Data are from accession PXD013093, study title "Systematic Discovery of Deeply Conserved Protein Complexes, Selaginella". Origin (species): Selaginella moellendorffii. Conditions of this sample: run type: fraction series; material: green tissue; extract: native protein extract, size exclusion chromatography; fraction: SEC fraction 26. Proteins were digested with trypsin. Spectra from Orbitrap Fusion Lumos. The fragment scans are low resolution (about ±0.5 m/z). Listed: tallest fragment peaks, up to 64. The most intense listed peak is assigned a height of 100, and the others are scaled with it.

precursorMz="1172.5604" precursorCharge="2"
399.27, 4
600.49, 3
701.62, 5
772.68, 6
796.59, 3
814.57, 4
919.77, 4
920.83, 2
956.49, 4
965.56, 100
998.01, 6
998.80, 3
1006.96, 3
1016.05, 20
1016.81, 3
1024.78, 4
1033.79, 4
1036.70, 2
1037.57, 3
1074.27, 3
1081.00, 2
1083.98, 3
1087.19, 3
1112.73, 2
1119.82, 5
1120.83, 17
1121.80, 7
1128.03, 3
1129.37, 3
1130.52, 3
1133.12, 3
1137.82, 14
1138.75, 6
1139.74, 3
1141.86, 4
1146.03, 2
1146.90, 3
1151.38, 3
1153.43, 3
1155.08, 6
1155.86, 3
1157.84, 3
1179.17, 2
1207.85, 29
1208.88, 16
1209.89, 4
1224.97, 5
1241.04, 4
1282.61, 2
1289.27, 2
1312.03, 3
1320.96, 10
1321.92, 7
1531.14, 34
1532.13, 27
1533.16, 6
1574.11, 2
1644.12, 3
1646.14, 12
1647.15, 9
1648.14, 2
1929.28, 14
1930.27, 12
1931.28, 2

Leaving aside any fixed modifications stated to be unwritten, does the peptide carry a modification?
No, nothing to report.

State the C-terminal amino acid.
Arginine, symbol R.

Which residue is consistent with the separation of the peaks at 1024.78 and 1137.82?
The distance between the peaks is 113.04, which fits the residue mass of leucine or isoleucine (L/I), 113.08.

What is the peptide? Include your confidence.
GQETPGEDPLLSSNFATYYVR
Confidence: 0.99

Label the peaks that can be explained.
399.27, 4 b4-NH3
600.49, 3 y4
701.62, 5 y5
772.68, 6 y6
796.59, 3 b8-H2O
814.57, 4 b8
919.77, 4 y7
920.83, 2 y7 isotope
956.49, 4 ?
965.56, 100 ?
998.01, 6 ?
998.80, 3 ?
1006.96, 3 ?
1016.05, 20 ?
1016.81, 3 ?
1024.78, 4 b10
1033.79, 4 y8
1036.70, 2 ?
1037.57, 3 ?
1074.27, 3 ?
1081.00, 2 ?
1083.98, 3 ?
1087.19, 3 ?
1112.73, 2 ?
1119.82, 5 b11-H2O
1120.83, 17 y9
1121.80, 7 y9 isotope
1128.03, 3 ?
1129.37, 3 ?
1130.52, 3 ?
1133.12, 3 ?
1137.82, 14 b11
1138.75, 6 b11 isotope
1139.74, 3 ?
1141.86, 4 ?
1146.03, 2 ?
1146.90, 3 ?
1151.38, 3 ?
1153.43, 3 ?
1155.08, 6 ?
1155.86, 3 ?
1157.84, 3 ?
1179.17, 2 ?
1207.85, 29 y10
1208.88, 16 y10 isotope
1209.89, 4 ?
1224.97, 5 b12
1241.04, 4 ?
1282.61, 2 ?
1289.27, 2 ?
1312.03, 3 ?
1320.96, 10 y11
1321.92, 7 y11 isotope
1531.14, 34 y13
1532.13, 27 y13 isotope
1533.16, 6 ?
1574.11, 2 ?
1644.12, 3 b16
1646.14, 12 y14
1647.15, 9 y14 isotope
1648.14, 2 ?
1929.28, 14 y17
1930.27, 12 y17 isotope
1931.28, 2 ?

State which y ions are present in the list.
y4, y5, y6, y7, y8, y9, y10, y11, y13, y14 and y17.

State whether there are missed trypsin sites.
No missed cleavages.